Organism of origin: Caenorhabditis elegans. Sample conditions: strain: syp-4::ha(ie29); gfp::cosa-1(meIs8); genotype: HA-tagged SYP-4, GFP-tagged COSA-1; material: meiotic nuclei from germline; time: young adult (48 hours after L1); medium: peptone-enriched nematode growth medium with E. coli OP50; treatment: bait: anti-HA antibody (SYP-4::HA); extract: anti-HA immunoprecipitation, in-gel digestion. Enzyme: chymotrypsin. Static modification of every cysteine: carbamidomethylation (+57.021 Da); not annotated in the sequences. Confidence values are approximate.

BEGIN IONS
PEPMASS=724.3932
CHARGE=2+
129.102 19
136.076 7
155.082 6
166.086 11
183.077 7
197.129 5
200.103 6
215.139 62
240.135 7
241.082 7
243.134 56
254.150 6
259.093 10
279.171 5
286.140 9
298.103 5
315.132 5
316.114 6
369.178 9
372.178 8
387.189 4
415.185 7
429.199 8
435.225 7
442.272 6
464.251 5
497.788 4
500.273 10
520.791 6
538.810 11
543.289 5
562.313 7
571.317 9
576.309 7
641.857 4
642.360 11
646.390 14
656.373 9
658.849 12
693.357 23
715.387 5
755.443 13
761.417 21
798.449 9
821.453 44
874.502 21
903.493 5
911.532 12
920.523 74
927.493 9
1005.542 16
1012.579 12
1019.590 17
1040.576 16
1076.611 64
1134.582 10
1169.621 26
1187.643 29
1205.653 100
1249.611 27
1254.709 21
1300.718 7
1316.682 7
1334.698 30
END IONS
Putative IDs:
1) LEEGVVKREELF	0.99
PTMs: none | Monoisotopic mass: 1446.7718 Da | Error: +0.0 ppm | Intensity explained: 69% | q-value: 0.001 | Protein: NADP-dependent oxidoreductase domain-containing protein (C07D8.6, P91020) | Protein's organism: Caenorhabditis elegans | Order not shown by the fragments: none
Interpreted peaks: 1205.653 y10, 920.523 y7, 1076.611 y9, 215.139 a2, 243.134 b2, 821.453 y6, 1334.698 y11, 1187.643 y10-H2O, 1169.621 b10, 693.357 y5, 1019.590 y8, 1040.576 b9, 658.849 y11-H2O++, 911.532 b8, 1012.579 a9, 166.086 y1, 538.810 y9++, 259.093 internal EE, 286.140 internal EGV, 372.178 b3, 429.199 b4, 415.185 internal EEGV, 576.309 b10-H2O++, 241.082 internal EE-H2O, 1316.682 y11-H2O, 520.791 b9++, 316.114 internal EEG, 298.103 internal EEG-H2O, 279.171 y2, 543.289 internal KREE, 903.493 y7-NH3, 715.387 p-H2O++, 641.857 b11++